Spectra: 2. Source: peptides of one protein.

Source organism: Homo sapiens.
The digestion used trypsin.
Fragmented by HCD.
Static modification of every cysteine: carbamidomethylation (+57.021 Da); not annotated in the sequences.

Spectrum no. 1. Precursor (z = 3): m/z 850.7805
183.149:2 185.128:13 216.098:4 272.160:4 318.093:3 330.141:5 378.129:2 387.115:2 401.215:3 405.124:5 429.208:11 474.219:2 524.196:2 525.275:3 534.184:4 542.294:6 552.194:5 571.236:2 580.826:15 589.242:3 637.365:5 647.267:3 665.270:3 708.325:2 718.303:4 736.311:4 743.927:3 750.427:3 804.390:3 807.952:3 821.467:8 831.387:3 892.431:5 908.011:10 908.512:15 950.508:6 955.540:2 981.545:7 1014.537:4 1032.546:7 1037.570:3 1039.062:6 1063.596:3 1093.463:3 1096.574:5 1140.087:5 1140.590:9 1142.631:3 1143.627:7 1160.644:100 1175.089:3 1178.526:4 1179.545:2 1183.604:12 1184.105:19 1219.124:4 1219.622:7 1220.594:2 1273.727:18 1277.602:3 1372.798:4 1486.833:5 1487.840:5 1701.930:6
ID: LASSDDFISQNVIPLEAYRNGLK [confident, 99%]
Interpreted peaks:
ion	m/z
y10+	1160.644
y21++ isotope	1184.105
y11+	1273.727
y10++	580.826
y16++ isotope	908.512
b2+	185.128
y21++	1183.604
int. SQNV	429.208
y16++	908.011
y20++ isotope	1140.590
y7+	821.467
y17++	981.545
y22++ isotope	1219.622
y10-NH3+	1143.627
y8+	950.508
y18++	1039.062
y15+	1701.930
y19++	1096.574
int. SSDD	405.124
y13+ isotope	1487.840
y20++	1140.087
int. SQN	330.141
y13+	1486.833
y11++	637.365
b7+	736.311
y22++	1219.124
b7-H2O+	718.303
b3+	272.160
int. SQ	216.098
y12+	1372.798
b11+	1178.526
y10-H2O+	1142.631
y21-NH3++	1175.089
y9+	1063.596
b12+	1277.602
int. SDD	318.093
y13++	743.927
y14++	807.952
b8-H2O+	831.387
y6+	750.427
b6+	589.242
b6-H2O+	571.236
int. DDF	378.129
b5+	474.219
a7+	708.325

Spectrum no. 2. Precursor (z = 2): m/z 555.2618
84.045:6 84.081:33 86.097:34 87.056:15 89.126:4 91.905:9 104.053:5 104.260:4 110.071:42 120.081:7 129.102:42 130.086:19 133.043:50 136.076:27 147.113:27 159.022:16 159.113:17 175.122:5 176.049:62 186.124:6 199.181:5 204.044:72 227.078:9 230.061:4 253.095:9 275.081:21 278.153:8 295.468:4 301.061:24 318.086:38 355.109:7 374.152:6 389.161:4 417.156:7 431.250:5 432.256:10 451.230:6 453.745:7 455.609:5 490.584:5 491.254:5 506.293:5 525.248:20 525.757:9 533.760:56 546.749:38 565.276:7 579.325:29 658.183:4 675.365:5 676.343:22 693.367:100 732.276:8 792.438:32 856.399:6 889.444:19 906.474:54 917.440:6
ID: [Carbamyl]-CNVNFREK [confident, 99%]
Interpreted peaks:
ion	m/z
y5+	693.367
b1+	204.044
a1+	176.049
y7+	906.474
imm C(cam)	133.043
y1-H2O+	129.102
p-NH3++	546.749
b2+	318.086
imm K-NH3	84.081
y6+	792.438
y4+	579.325
y1+	147.113
b2-NH3+	301.061
y5-NH3+	676.343
y1-NH3+	130.086
y7-NH3+	889.444
imm N	87.056
y3+	432.256
imm F	120.081
y7++	453.745
b3+	417.156
imm E-H2O	84.045
y5-H2O+	675.365
a3+	389.161

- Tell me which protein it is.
  Zinc finger protein 644 (ZNF644, Q9H582).

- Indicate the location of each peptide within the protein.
  CNVNFREK (415-422), LASSDDFISQNVIPLEAYRNGLK (1111-1133).

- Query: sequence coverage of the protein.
  Covered: 31 of 1327 residues = 2%.